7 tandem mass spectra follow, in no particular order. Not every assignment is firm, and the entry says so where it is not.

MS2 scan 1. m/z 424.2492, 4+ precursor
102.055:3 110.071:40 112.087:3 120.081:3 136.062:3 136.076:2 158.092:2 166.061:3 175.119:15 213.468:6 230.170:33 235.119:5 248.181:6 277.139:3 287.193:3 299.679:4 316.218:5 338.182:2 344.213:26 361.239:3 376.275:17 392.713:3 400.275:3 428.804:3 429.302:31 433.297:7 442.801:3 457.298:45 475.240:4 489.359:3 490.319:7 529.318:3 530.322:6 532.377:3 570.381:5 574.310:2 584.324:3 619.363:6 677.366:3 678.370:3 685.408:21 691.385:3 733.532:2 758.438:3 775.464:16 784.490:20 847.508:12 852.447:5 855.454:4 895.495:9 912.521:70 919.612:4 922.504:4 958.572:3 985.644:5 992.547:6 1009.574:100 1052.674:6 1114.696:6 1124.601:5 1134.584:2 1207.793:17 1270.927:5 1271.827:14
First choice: [TMT6plex]-GGIIDPHRNEK[TMT6plex] (0.99)
Labelled peaks: 102.055: immonium E; 110.071: immonium H; 112.087: immonium R-NH3; 230.170: intact tag; 235.119: internal PH; 287.193: b1; 316.218: a2; 344.213: b2; 376.275: y1; 429.302: a3; 457.298: b3; 570.381: b4; 619.363: y3; 685.408: b5; 758.438: y4-NH3; 775.464: y4; 895.495: y5-NH3; 912.521: y5; 992.547: y6-NH3; 1009.574: y6; 1124.601: y7

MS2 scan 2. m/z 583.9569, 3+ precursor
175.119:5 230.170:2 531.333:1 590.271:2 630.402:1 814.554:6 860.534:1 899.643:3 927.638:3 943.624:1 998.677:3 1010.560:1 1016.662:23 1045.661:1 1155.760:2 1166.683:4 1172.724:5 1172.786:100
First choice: [TMT6plex]-TVTVGQAC[Carbamidomethyl]NPSAC[Carbamidomethyl]R (0.90)
Labelled peaks: 175.119: y1; 230.170: intact tag; 531.333: b3; 590.271: y5; 630.402: b4

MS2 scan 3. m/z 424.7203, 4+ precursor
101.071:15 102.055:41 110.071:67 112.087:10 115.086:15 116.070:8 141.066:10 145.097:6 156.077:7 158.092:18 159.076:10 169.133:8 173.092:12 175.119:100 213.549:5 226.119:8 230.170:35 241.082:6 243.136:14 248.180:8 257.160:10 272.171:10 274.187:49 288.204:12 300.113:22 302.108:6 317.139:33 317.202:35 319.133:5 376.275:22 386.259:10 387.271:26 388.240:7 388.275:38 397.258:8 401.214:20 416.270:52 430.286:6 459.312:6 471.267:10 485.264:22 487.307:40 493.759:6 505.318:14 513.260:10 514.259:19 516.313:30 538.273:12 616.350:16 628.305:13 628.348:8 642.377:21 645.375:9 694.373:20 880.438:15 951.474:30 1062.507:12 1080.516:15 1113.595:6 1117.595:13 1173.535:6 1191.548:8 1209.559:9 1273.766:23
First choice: [TMT6plex]-SVAEEAADRHPER (0.99)
Labelled peaks: 102.055: immonium E; 110.071: immonium H; 112.087: immonium R-NH3; 158.092: y1-NH3; 175.119: y1; 230.170: intact tag; 317.202: b1; 388.275: a2; 401.214: y3; 416.270: b2; 459.312: a3; 487.307: b3; 538.273: y4; 616.350: b4; 694.373: y5; 880.438: y7; 951.474: y8; 1062.507: y9-H2O; 1080.516: y9; 1191.548: y10-H2O; 1209.559: y10

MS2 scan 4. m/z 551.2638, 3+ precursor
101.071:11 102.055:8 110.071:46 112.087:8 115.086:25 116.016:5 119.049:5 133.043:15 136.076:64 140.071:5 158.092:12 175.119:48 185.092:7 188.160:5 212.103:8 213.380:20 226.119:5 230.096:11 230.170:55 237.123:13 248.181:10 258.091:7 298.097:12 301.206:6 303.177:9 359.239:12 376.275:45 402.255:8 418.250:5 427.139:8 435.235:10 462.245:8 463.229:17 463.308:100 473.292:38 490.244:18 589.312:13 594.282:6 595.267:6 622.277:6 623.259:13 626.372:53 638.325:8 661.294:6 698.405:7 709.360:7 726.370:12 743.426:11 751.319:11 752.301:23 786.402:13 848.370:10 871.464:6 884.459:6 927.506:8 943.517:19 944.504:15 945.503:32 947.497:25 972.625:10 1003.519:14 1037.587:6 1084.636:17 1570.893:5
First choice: QTIHC[Carbamidomethyl]EPC[Carbamidomethyl]YSK[TMT6plex] (0.90)
Labelled peaks: 101.071: a1; 102.055: immonium E; 110.071: immonium H; 133.043: immonium C(cam); 136.076: immonium Y; 212.103: b2-H2O; 230.096: internal PC[Carbamidomethyl]-CO; 230.170: intact tag; 258.091: internal PC[Carbamidomethyl]; 298.097: internal HC[Carbamidomethyl]; 376.275: y1; 427.139: internal HC[Carbamidomethyl]E; 462.245: b4-H2O; 463.229: b4-NH3; 463.308: y2; 622.277: b5-H2O; 623.259: b5-NH3; 626.372: y3; 751.319: b6-H2O; 752.301: b6-NH3; 786.402: y4; 848.370: b7-H2O

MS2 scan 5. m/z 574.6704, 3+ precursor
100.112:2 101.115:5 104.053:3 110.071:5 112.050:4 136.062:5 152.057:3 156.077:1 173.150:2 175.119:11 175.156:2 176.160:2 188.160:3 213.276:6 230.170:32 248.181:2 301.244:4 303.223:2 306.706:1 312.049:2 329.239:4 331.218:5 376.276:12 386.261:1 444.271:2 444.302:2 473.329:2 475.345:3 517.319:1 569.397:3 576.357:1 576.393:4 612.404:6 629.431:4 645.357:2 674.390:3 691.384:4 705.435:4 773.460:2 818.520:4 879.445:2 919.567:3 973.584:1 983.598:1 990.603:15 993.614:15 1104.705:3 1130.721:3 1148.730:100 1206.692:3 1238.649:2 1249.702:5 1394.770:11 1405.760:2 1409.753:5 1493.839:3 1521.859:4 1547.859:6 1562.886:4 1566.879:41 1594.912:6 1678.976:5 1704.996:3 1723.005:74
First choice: [TMT6plex]-VSTSSMGTLPK[TMT6plex]R (0.70)
Labelled peaks: 104.053: immonium M; 175.119: y1; 230.170: intact tag; 301.244: a1; 306.706: y3-NH3(2+); 329.239: b1; 517.319: b3; 612.404: y3-NH3; 629.431: y3; 645.357: y10-NH3(2+); 691.384: b5; 879.445: b7

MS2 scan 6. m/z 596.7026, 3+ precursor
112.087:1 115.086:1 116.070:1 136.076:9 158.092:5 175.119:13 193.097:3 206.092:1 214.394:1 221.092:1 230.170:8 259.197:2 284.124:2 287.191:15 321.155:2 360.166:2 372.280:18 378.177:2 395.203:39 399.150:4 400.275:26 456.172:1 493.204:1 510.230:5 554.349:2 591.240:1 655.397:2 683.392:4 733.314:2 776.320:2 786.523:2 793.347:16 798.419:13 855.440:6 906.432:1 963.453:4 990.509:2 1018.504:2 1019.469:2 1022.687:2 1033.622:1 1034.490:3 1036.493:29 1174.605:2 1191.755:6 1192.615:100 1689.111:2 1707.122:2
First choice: [TMT6plex]-LGPGEGSK[TMT6plex]AK[TMT6plex]R as its M+1 isotope (0.50)
Labelled peaks: 112.087: immonium R-NH3; 158.092: y1-NH3; 175.119: y1; 230.170: intact tag; 372.280: a2; 400.275: b2; 554.349: b4; 655.397: a5; 683.392: b5

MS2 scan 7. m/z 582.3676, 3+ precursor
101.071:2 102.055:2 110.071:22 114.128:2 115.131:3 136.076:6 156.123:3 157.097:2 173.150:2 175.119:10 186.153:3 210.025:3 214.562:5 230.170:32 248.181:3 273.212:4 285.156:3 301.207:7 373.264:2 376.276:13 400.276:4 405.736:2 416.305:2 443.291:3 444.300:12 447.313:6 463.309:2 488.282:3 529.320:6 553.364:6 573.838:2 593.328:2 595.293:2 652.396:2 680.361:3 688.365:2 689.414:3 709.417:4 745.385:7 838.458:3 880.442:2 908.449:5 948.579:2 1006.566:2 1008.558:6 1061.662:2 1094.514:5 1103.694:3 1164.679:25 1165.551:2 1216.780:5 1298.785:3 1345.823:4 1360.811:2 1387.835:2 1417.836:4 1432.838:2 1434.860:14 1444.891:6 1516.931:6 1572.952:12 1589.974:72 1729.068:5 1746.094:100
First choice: [TMT6plex]-AVELGK[TMT6plex]NQAK[TMT6plex] (0.90)
Labelled peaks: 101.071: immonium Q; 102.055: immonium E; 230.170: intact tag; 273.212: a1; 301.207: b1; 376.276: y1; 400.276: b2; 447.313: y2; 529.320: b3; 689.414: y4; 1103.694: y6; 1216.780: y7; 1298.785: b8; 1345.823: y8; 1444.891: y9

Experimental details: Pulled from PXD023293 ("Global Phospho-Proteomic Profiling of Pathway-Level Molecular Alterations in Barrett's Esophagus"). Sample source (organism): Homo sapiens. Protease used: trypsin. The experiment used Q Exactive HF-X as its mass spectrometer. Where isotope peaks gave a fragment's charge, it was converted to its singly charged m/z.